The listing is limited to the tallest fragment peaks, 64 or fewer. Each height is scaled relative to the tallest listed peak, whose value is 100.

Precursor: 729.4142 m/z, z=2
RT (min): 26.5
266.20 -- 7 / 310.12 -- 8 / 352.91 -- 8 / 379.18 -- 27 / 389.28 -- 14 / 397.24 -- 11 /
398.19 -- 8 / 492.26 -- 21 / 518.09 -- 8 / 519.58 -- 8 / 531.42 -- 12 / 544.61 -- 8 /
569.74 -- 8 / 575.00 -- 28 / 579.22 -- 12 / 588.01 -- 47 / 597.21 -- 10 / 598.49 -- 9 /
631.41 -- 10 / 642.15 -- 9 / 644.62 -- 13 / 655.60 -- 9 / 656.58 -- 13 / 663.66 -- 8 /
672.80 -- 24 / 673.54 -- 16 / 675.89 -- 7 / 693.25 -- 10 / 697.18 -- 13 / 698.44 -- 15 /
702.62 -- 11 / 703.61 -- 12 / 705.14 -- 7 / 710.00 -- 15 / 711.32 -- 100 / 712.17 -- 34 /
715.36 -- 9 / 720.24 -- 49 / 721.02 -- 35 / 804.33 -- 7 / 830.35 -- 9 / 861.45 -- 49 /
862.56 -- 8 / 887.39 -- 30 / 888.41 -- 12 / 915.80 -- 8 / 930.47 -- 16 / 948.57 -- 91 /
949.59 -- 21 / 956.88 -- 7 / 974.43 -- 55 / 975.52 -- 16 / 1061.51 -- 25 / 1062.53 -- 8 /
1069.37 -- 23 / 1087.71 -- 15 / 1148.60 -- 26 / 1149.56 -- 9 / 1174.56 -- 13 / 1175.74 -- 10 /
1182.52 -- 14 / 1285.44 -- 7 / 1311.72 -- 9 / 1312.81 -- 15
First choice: (+26)-LGISLSGTGKELEK (confidence 45%)
Observed mass: 1456.814 Da
Matched peaks: y9 = 948.57, y8 = 861.45, precursor-H2O^2+ = 720.24, y11^2+ = 575.00, b4-H2O = 379.18, y11 = 1148.60, y10 = 1061.51, b11 = 1069.37, b5-H2O = 492.26, y9 iso1 = 949.59, y9-H2O = 930.47, b12 = 1182.52, y3 = 389.28, y10^2+ = 531.42, b6-H2O = 579.22, b4 = 397.24, y12^2+ = 631.41, b6 = 597.21, y11 iso1 = 1149.56, b13 = 1311.72, y10 iso1 = 1062.53, b3 = 310.12, y4 = 518.09, y8 iso1 = 862.56, y7 = 804.33

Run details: organism=Bacillus subtilis subsp. subtilis. The study asks whether the minimal Tat translocase TatAyCy of Bacillus subtilis recruits additional cellular proteins. TatAyCy was purified by affinity chromatography and gel filtration, and co-purified proteins in a gel band were identified by mass spectrometry. Digestion: trypsin. MS/MS on LTQ Orbitrap, fragmentation by CID. Low-resolution MS/MS; allow 0.5 m/z on fragment masses.